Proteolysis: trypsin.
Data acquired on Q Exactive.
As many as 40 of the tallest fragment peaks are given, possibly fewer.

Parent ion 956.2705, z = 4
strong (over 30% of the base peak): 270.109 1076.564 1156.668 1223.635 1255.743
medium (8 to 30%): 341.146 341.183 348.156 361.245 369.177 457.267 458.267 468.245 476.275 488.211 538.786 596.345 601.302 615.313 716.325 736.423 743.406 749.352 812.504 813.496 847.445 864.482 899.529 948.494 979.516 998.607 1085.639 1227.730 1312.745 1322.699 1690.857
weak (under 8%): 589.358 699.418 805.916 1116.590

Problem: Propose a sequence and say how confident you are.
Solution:
#1 SLGVSRVISVSAVGSM[Oxidation]KESIKPGDVVFPDQFIDLTK 0.99

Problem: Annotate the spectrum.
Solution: 270.109 internal-PGD, 341.146 internal-PDQ, 361.245 y3, 369.177 internal-PGDV, 458.267 y4-H2O, 468.245 internal-PGDVV, 476.275 y4, 538.786 y9²⁺, 589.358 y5, 601.302 internal-PDQFI, 615.313 internal-PGDVVF, 699.418 b7, 716.325 internal-PDQFID, 736.423 y6, 812.504 b8, 847.445 y7-NH3, 864.482 y7, 899.529 b9, 979.516 y8, 998.607 b10, 1076.564 y9, 1085.639 b11, 1156.668 b12, 1223.635 y10, 1255.743 b13, 1312.745 b14, 1322.699 y11, 1690.857 y15

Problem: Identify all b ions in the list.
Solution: b7, b8, b9, b10, b11, b12, b13 and b14.